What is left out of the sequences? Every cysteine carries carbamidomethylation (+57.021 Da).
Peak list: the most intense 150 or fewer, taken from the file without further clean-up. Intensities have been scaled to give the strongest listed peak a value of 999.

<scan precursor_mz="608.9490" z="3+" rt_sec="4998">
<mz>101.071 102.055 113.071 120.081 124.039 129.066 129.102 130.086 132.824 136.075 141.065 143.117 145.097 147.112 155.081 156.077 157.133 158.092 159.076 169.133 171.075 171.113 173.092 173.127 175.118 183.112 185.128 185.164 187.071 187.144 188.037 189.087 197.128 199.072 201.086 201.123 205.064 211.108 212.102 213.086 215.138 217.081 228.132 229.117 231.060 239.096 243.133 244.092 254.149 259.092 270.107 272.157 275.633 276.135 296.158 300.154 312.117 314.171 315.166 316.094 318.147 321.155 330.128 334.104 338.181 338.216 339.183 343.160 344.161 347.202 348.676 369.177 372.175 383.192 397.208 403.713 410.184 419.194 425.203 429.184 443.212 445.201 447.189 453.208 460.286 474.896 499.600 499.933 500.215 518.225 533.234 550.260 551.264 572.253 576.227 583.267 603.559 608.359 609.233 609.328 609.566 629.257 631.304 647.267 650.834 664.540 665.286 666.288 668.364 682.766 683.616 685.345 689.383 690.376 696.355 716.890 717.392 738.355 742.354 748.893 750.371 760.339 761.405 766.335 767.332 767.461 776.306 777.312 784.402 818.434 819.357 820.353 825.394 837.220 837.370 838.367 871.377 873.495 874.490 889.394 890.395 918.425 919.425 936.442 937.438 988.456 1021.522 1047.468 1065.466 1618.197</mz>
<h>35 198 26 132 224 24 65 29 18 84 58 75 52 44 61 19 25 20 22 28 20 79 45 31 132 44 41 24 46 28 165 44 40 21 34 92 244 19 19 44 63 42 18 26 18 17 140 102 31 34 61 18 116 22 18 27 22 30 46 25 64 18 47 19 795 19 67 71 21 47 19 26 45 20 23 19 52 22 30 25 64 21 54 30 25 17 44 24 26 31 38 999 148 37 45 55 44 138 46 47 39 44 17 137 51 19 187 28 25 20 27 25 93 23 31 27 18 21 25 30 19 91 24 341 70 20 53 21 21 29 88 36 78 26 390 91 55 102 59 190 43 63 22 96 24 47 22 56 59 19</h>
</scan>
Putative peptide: GM(ox)LEEALEVATDPDYR
Conf.: very high, 99%
Precursor mass error: +0.2 ppm
Explained intensity: 67%
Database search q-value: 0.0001
Precursor neutral mass: 1823.825 Da
Residues whose order the peaks leave open: G1-M2, L7-E8
Marked peaks:
175.118  y(1) +R
338.181  y(2) +Y
453.208  y(3) +D
550.260  y(4) +P
275.633  y(4)++
665.286  y(5) +D
766.335  y(6) +T
837.370  y(7) +A
936.442  y(8) +V
205.064  b(2) +GM(ox)
318.147  b(3) +L
447.189  b(4) +E
576.227  b(5) +E
647.267  b(6) +A
889.394  b(8) +LE
988.456  b(9) +V
158.092  y(1)-NH3
321.155  y(2)-NH3
533.234  y(4)-NH3
819.357  y(7)-H2O
410.184  y(7)-H2O++
918.425  y(8)-H2O
1047.468  y(9)-H2O
141.065  b(2)-CH4SO
254.149  b(3)-CH4SO
383.192  b(4)-CH4SO
583.267  b(6)-CH4SO
629.257  b(6)-H2O
696.355  b(7)-CH4SO
825.394  b(8)-CH4SO
871.377  b(8)-H2O
419.194  a(4)
143.117  internal-VA-CO
145.097  internal-AT-CO
155.081  internal-AT-H2O
157.133  internal-AL-CO
171.113  internal-VA
173.092  internal-AT
185.128  internal-AL
189.087  internal-TD-CO
199.072  internal-TD-H2O
201.086  internal-EA
201.123  internal-EV-CO
211.108  internal-EV-H2O
213.086  internal-DP
215.138  internal-LE-CO
217.081  internal-TD
229.117  internal-EV
243.133  internal-LE
259.092  internal-EE
272.157  internal-VAT
296.158  internal-EAL-H2O
300.154  internal-EVA
312.117  internal-EEA-H2O
314.171  internal-EAL
330.128  internal-EEA
372.175  internal-LEE
443.212  internal-LEEA
102.055  imm(E)
136.075  imm(Y)
276.135  y(4)++ isotope
339.183  y(2) isotope
551.264  y(4) isotope
666.288  y(5) isotope
767.332  y(6) isotope
820.353  y(7)-H2O isotope
838.367  y(7) isotope
890.395  b(8) isotope
919.425  y(8)-H2O isotope
937.438  y(8) isotope

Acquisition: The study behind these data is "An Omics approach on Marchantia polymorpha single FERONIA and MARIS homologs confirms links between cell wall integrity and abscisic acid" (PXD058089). Species of origin: Marchantia polymorpha. Conditions of this sample: run type: fraction series; material: thallus with rhizoids; pooled conditions: Tak-1, Tak-2, Mpfer-1, Mpmri-1; extract: strong cation exchange fractionation; fraction: SCX fraction 5. Protease for the digest: trypsin. Acquisition: HCD on Q Exactive Plus.